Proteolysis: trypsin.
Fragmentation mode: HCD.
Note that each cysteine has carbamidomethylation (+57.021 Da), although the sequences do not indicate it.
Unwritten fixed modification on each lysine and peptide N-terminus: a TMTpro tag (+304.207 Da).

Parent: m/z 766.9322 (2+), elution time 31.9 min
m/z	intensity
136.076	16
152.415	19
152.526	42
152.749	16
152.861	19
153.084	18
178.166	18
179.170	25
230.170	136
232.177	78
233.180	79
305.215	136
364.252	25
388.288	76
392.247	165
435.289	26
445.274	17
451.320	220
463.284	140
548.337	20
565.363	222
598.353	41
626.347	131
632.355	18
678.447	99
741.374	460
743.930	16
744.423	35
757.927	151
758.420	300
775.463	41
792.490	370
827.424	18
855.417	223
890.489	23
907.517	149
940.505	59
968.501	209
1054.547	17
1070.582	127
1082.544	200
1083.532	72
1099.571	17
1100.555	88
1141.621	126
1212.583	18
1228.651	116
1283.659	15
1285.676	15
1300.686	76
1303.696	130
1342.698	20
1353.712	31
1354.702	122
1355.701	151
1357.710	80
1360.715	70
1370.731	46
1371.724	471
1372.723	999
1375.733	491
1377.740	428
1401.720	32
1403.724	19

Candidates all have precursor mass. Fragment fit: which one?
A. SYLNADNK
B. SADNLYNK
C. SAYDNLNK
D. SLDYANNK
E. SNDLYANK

Chosen: C (SAYDNLNK). Match counts for b and y ions: 6 for A, 8 for B, 14 for C, 6 for D and 6 for E.

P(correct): 99%
Labelled peaks: y1 = 451.320, y2 = 565.363, y3 = 678.447, y4 = 792.490, y5 = 907.517, y6 = 1070.582, y7 = 1141.621, b1 = 392.247, b2 = 463.284, b3 = 626.347, b4 = 741.374, b5 = 855.417, b6 = 968.501, b7 = 1082.544, y2-NH3 = 548.337, y4-NH3 = 775.463, y5-NH3 = 890.489, b2-H2O = 445.274, a1 = 364.252, a2 = 435.289, a3 = 598.353, a5 = 827.424, a6 = 940.505, a7 = 1054.547, parent-H2O^2+ = 757.927, parent-NH3^2+ = 758.420, Imm-Y = 136.076, whole tag = 305.215